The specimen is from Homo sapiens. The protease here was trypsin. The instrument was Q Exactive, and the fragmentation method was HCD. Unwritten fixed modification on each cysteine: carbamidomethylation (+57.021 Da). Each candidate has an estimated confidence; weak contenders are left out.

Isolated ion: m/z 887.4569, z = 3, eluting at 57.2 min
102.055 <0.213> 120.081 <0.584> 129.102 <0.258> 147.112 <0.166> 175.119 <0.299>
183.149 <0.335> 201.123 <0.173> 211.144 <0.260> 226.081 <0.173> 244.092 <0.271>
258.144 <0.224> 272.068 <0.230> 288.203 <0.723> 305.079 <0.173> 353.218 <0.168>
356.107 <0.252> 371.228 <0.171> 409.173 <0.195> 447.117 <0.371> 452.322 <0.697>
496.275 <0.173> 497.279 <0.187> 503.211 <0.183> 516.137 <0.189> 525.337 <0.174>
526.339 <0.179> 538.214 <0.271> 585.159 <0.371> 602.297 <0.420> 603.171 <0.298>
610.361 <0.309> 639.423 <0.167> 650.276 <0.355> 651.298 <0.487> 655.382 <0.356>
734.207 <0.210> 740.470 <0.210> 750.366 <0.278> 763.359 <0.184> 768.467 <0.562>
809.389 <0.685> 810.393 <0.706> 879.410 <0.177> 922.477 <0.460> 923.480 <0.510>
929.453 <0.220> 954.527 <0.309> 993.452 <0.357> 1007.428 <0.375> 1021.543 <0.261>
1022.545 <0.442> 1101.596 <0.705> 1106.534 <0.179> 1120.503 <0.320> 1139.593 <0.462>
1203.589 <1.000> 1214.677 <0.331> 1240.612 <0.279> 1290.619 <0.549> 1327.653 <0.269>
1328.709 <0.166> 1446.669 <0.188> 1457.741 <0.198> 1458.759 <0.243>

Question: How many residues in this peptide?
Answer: Length: 22 residues.

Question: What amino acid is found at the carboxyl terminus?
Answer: K = lysine.

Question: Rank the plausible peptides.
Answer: KPLIPFEEFINEPLNEVLEM[Oxidation]DK (0.99)

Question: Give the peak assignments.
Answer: 147.11: y1 | 409.17: y3 | 538.21: y4 | 651.30: y5 | 750.37: y6 | 879.41: y7 | 993.45: y8 | 1106.53: y9 | 1203.59: y10 | 602.30: y10 2+ | 1446.67: y12 | 452.32: b4 | 954.53: b8 | 1101.60: b9 | 1214.68: b10 | 1328.71: b11 | 129.10: y1-H2O | 929.45: y8-CH4SO | 1139.59: y10-CH4SO | 503.21: PFEE internal | 650.28: PFEEF internal | 763.36: PFEEFI internal | 102.06: Imm-E | 120.08: Imm-F

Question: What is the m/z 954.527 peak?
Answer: It is b8 at m/z 954.527: the first 8 residues (KPLIPFEE), charge 1+.

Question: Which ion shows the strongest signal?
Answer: The signal at m/z 1203.589 corresponds to y10, namely the last 10 residues (PLNEVLEMDK), charge 1+.